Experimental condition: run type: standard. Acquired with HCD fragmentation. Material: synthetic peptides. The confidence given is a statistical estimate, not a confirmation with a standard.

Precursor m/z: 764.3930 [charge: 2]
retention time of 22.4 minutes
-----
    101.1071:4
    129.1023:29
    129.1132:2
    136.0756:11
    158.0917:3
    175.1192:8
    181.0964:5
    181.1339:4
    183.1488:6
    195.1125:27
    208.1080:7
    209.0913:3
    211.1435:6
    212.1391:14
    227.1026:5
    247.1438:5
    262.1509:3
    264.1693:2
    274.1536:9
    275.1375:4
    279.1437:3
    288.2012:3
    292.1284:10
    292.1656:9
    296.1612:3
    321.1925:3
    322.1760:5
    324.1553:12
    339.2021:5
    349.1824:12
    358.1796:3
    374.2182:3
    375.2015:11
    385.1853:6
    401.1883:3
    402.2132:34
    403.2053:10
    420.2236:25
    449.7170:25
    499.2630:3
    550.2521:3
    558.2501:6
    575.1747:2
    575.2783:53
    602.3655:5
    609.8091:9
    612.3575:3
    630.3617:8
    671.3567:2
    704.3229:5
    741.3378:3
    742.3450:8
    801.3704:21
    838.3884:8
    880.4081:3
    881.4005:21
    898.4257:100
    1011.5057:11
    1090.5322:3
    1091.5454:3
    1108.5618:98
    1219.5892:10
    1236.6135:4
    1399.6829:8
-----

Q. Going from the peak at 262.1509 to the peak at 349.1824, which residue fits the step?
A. Gap of 87.0315 observed, consistent with residue mass 87.0320 for serine (S).

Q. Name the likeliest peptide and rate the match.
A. KYQPLPPEPESSR
Confidence: 0.99

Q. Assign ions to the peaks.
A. 101.1071 is a(1); 129.1132 is imm(R); 136.0756 is imm(Y); 158.0917 is y(1)-NH3; 175.1192 is y(1); 183.1488 is internal-PL-CO; 195.1125 is internal-PP; 209.0913 is internal-PE-H2O; 211.1435 is internal-PL; 227.1026 is internal-PE; 262.1509 is y(2); 264.1693 is a(2); 274.1536 is b(2)-H2O; 275.1375 is b(2)-NH3; 292.1284 is internal-YQ; 292.1656 is b(2); 324.1553 is internal-PPE; 339.2021 is internal-QPL; 349.1824 is y(3); 401.1883 is y(7)(2+); 402.2132 is b(3)-H2O; 420.2236 is b(3); 449.7170 is y(8)(2+); 499.2630 is b(4)-H2O; 550.2521 is internal-PPEPE; 558.2501 is y(5)-NH3; 575.2783 is y(5); 602.3655 is a(5); 609.8091 is y(11)-H2O(2+); 630.3617 is b(5); 704.3229 is y(6); 801.3704 is y(7); 880.4081 is y(8)-H2O; 881.4005 is y(8)-NH3; 898.4257 is y(8); 1011.5057 is y(9); 1091.5454 is y(10)-NH3; 1108.5618 is y(10); 1219.5892 is y(11)-NH3; 1236.6135 is y(11); 1399.6829 is y(12)